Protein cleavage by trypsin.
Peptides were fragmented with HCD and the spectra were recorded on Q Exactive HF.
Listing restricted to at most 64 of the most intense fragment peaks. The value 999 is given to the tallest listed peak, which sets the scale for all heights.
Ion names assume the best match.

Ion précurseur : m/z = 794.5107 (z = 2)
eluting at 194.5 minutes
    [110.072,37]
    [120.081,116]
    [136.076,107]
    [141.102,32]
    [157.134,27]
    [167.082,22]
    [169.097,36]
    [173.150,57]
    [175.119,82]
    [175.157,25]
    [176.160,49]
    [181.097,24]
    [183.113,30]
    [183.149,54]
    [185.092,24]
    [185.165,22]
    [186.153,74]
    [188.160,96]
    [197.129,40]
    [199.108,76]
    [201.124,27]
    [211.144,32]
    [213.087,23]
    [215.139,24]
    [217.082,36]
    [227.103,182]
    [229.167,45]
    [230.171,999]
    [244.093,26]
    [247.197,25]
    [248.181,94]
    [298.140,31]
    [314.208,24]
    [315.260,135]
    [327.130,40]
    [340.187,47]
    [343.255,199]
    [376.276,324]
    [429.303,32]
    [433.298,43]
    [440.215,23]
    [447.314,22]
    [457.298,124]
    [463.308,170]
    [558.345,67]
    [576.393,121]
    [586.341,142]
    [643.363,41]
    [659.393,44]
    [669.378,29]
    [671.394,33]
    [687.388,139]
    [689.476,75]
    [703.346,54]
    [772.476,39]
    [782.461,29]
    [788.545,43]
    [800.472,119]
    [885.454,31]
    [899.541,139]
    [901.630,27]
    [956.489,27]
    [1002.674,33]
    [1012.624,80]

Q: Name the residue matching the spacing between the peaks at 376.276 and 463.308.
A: The match is serine (S): gap 87.032, residue mass 87.032.

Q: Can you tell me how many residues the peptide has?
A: Its length is 10 residues.

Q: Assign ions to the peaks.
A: 376.276 is y1 +K(+229.16), 463.308 is y2 +S, 576.393 is y3 +L, 689.476 is y4 +L, 788.545 is y5 +V, 901.630 is y6 +I, 1002.674 is y7 +T, 343.255 is b1 +(+229.16)-L, 457.298 is b2 +N, 586.341 is b3 +E, 687.388 is b4 +T, 800.472 is b5 +I, 899.541 is b6 +V, 1012.624 is b7 +L, 669.378 is b4-H2O, 782.461 is b5-H2O, 315.260 is a1, 429.303 is a2, 558.345 is a3, 659.393 is a4, 772.476 is a5, 314.208 is int TIV, 230.171 is tag ion

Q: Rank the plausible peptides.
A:
  (+229.16)-LNETIVLLSK(+229.16)	0.99

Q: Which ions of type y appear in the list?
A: y1, y2, y3, y4, y5, y6 and y7.

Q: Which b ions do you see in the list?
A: b1, b2, b3, b4, b5, b6 and b7.